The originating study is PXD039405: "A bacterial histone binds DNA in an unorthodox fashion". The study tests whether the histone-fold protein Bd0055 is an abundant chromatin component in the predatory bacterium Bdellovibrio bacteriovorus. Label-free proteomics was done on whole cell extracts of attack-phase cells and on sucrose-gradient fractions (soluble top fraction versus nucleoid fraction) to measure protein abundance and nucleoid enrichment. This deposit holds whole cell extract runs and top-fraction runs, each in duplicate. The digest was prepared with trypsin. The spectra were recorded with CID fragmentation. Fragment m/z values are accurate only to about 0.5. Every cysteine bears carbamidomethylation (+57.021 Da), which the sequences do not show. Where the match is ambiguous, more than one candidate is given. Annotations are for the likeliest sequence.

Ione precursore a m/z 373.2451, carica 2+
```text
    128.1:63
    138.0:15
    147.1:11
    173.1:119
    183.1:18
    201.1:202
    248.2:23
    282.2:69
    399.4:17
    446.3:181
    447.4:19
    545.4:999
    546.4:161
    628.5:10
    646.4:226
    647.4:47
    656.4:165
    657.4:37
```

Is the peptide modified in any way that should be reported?
None to report.

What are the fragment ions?
147.1 -> y1 +K | 248.2 -> y2 +T | 446.3 -> y4 +VV | 545.4 -> y5 +V | 646.4 -> y6 +T | 201.1 -> b2 +VT | 282.2 -> b3-H2O | 173.1 -> a2 | 447.4 -> y4 M+1 | 546.4 -> y5 M+1 | 647.4 -> y6 M+1

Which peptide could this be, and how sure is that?
VTVVVTK 99%

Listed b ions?
b2.

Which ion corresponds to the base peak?
The peak at m/z 545.4 belongs to y5, i.e. the last 5 residues (VVVTK), charge 1+.

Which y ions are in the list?
y1, y2, y4, y5 and y6.

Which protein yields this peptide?
Large ribosomal subunit protein bL21 (rplU, Q6MGS3, Bdellovibrio bacteriovorus), residues 58 to 64.